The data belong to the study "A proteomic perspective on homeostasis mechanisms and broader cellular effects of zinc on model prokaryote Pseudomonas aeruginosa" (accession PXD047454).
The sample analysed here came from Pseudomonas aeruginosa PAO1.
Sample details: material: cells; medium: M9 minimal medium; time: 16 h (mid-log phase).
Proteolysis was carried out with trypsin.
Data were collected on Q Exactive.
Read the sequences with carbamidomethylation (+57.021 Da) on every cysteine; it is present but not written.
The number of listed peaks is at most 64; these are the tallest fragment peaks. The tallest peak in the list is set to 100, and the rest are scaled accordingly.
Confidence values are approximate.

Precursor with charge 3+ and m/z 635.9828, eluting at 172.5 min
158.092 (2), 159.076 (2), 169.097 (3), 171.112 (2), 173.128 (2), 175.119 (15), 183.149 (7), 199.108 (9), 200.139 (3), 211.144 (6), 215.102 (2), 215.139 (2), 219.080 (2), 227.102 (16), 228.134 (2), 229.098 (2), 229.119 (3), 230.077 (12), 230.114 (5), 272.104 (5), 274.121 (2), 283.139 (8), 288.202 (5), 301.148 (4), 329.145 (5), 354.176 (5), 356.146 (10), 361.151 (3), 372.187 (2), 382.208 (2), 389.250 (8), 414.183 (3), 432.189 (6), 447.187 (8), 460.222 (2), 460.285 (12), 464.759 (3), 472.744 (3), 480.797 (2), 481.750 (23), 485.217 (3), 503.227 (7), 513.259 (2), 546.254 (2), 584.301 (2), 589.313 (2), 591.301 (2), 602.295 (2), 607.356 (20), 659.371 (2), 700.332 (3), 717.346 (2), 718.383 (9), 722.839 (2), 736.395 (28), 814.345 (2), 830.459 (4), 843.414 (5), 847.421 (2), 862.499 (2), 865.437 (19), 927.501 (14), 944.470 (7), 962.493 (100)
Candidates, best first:
1. AAMSAAVDNLPEEFATLR	near certain, 99%
PTMs: none
Formula: C82H132N22O28S
Theoretical neutral mass: 1904.9302 Da
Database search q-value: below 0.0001
Species: Pseudomonas aeruginosa
Precursor neutral mass: 1904.927 Da
Explained peaks:
158.092 2 y1-NH3+
159.076 2 int(SA)
169.097 3 none
171.112 2 int(AV)
173.128 2 none
175.119 15 y1+
183.149 7 int(LP-CO)
199.108 9 int(PE-CO)
200.139 3 int(NL-CO)
211.144 6 int(LP)
215.102 2 int(VD)
215.139 2 int(TL)
219.080 2 int(MS)
227.102 16 int(PE)
228.134 2 int(NL)
229.098 2 none
229.119 3 none
230.077 12 int(DN)
230.114 5 int(SAA)
272.104 5 none
274.121 2 b3+
283.139 8 none
288.202 5 y2+
301.148 4 none
329.145 5 int(VDN)
354.176 5 none
356.146 10 int(PEE)
361.151 3 b4+
372.187 2 none
382.208 2 none
389.250 8 y3+
414.183 3 b5-H2O+
432.189 6 b5+
447.187 8 none
460.222 2 none
460.285 12 y4+
464.759 3 none
472.744 3 y8-H2O++
480.797 2 none
481.750 23 y8++
485.217 3 b6-H2O+
503.227 7 b6+
513.259 2 none
546.254 2 none
584.301 2 none
589.313 2 none
591.301 2 none
602.295 2 b7+
607.356 20 y5+
659.371 2 none
700.332 3 none
717.346 2 none
718.383 9 y6-H2O+
722.839 2 none
736.395 28 y6+
814.345 2 b9-NH3+
830.459 4 none
843.414 5 none
847.421 2 y7-H2O+
862.499 2 none
865.437 19 y7+
927.501 14 none
944.470 7 y8-H2O+
962.493 100 y8+